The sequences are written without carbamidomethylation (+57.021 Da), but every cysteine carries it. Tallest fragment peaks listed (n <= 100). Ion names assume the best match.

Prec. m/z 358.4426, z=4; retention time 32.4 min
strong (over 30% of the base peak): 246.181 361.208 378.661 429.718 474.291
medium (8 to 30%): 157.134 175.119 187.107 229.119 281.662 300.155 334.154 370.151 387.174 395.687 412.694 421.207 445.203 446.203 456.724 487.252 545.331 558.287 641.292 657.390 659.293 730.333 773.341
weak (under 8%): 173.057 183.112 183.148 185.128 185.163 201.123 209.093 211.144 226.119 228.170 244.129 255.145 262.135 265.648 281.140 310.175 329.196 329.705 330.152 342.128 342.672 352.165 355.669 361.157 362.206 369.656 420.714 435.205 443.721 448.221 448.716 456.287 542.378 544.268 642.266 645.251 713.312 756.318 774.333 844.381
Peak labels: y2 (246.181), y3 (361.208), y4 (474.291), y5 (545.331), y6++ (329.705), b2 (244.129), b4 (487.252), b5 (544.268), b6 (659.293), b6++ (330.152), b7 (773.341), b7++ (387.174), b8++ (443.721), y2-H2O (228.170), y4-H2O (456.287), b2-H2O (226.119), b3-NH3 (342.128), b6-H2O (641.292), b6-NH3 (642.266), b7-NH3 (756.318), b7-NH3++ (378.661), b8-NH3++ (435.205), internal IA-CO (157.134), internal GN(deam) (173.057), internal IA (185.128), internal LD-CO (201.123), internal LD (229.119), internal ALD (300.155)
Leading candidate: KDDKGN(deam)NIALDVK
Match confidence: high
Alternatives: KDDKGNN(deam)IALDVK [very low]
The peaks do not settle the modification site.
Chemical formula: C60H103N17O23 | Error: +0.0 ppm | Cleavages seen: 9 of 12 | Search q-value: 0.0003 | Protein's organism: Cupriavidus metallidurans | Order taken from the database: K1-D2, D3-K4, V12-K13

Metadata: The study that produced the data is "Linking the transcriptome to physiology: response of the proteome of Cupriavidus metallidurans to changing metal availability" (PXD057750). organism=Cupriavidus metallidurans CH34. The sample: medium: Tris-buffered mineral salt medium with sodium gluconate. Proteins were digested with trypsin. Acquired on Orbitrap Exploris 480 with HCD.